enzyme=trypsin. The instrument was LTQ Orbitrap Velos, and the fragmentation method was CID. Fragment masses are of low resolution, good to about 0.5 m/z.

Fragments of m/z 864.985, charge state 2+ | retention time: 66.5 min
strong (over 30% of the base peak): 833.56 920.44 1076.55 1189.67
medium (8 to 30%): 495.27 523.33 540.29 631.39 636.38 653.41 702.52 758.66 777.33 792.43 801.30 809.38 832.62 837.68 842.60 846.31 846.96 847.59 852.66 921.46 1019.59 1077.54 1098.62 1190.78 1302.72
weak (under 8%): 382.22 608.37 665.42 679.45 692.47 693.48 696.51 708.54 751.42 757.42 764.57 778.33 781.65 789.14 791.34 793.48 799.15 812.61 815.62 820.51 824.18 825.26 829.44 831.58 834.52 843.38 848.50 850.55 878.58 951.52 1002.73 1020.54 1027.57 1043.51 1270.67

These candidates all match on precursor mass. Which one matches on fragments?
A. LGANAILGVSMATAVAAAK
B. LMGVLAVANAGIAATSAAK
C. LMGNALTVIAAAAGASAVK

A, that is, LGANAILGVSMATAVAAAK. b and y ion matches: 14 for A, 3 for B and 0 for C.

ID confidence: 0.99
Explained peaks: 523.33 [b6-NH3], 540.29 [b6], 631.39 [y7], 636.38 [b7-NH3], 653.41 [b7], 692.47 [b8-H2O], 702.52 [y8], 792.43 [b9-NH3], 793.48 [b9-NH3 M+1], 809.38 [b9], 833.56 [y9], 834.52 [y9 M+1], 878.58 [b10-H2O], 920.44 [y10], 921.46 [y10 M+1], 1019.59 [y11], 1020.54 [y11 M+1], 1027.57 [b11], 1076.55 [y12], 1077.54 [y12 M+1], 1098.62 [b12], 1189.67 [y13], 1190.78 [y13 M+1], 1270.67 [b14], 1302.72 [y14]